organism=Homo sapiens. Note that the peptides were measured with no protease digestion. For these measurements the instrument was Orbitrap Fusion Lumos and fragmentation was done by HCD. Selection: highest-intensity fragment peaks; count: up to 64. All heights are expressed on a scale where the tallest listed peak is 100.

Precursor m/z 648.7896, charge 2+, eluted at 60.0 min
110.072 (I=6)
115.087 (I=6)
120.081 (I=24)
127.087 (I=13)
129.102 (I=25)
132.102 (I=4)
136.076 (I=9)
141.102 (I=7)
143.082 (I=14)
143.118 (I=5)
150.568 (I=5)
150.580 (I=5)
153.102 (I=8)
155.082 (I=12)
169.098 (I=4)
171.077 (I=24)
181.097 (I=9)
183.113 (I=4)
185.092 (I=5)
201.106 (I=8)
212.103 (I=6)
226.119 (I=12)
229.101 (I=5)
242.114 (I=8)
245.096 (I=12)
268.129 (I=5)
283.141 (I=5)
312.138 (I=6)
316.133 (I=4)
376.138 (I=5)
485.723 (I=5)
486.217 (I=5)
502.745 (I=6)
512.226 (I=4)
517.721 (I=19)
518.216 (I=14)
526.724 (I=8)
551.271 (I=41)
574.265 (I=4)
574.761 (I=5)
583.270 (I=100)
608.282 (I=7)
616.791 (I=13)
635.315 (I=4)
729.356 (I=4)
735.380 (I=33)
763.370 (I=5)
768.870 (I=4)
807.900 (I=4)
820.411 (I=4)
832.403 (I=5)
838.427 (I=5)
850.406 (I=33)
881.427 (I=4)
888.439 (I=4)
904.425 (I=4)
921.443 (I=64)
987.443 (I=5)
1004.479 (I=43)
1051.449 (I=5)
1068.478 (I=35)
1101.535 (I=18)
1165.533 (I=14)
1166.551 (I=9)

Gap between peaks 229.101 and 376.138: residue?
Peak-to-peak difference 147.037; matches methionine (M) with oxidation, residue mass 147.035.

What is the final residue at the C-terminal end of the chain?
Leucine or isoleucine (L/I).

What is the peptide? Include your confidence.
MPM(+15.99)ADGREFNL [0.99]

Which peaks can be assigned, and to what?
imm. F at 120.081, y1 at 132.102, a2 at 201.106, b2 at 229.101, int. PM(+15.99) at 245.096, b3-CH4SO at 312.138, int. PM(+15.99)A at 316.133, b3 at 376.138, y10-CH4SO(2+) at 551.271, y10-H2O(2+) at 574.265, y10-NH3(2+) at 574.761, y10(2+) at 583.270, parent-CH4SO(2+) at 616.791, y6 at 735.380, y7-H2O at 832.403, y7 at 850.406, y8-NH3 at 904.425, y8 at 921.443, b9-CH4SO at 987.443, y9-CH4SO at 1004.479, y9 at 1068.478, y10-CH4SO at 1101.535, y10 at 1165.533

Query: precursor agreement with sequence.
Expected m/z 648.7892; deviation +0.6 ppm.

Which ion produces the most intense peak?
At m/z 583.270 the ion is y10(2+), which denotes the last 10 residues (PMADGREFNL), charge 2+.